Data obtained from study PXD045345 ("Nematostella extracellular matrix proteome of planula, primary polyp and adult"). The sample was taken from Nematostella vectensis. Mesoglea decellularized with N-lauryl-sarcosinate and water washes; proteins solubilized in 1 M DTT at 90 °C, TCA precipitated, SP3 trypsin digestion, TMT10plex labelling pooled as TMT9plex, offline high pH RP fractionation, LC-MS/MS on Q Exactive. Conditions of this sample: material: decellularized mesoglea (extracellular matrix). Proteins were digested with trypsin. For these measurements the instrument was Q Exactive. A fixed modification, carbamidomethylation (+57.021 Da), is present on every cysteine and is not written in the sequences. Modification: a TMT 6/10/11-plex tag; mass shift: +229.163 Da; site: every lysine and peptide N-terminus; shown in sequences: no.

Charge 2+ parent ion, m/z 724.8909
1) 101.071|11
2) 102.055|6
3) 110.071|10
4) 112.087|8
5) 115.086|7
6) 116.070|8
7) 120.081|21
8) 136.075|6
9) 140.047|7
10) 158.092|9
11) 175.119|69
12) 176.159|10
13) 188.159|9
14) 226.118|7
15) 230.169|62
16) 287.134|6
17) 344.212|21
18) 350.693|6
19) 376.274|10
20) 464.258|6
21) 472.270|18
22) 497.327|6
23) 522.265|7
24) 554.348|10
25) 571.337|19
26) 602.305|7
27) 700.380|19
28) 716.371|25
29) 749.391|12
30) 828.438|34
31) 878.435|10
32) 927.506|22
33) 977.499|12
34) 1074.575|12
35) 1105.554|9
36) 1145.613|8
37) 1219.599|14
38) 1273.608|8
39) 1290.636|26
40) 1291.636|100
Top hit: NQVEQVFAER
Assignment confidence: 99%
Modifications: only the fixed ones
Chemical formula: C60[13C]4H102N17[15N]O20
Monoisotopic mass: 1447.7622 Da
Error: +3.5 ppm
Cleavages seen: 9 of 9
Organism: Nematostella vectensis
Stretches of unproven order: none
Fragment assignments: 175.119 y(1), 230.169 cleaved tag, 828.438 b(5), 716.371 parent-NH3++, 927.506 b(6), 344.212 b(1), 120.081 imm(F), 700.380 b(4), 571.337 b(3), 472.270 b(2), 749.391 y(6), 1074.575 b(7), 977.499 y(8), 101.071 imm(Q), 878.435 y(7), 1105.554 y(9), 158.092 y(1)-NH3, 112.087 imm(R-NH3), 1145.613 b(8), 522.265 y(4), 287.134 y(2)-NH3, 102.055 imm(E)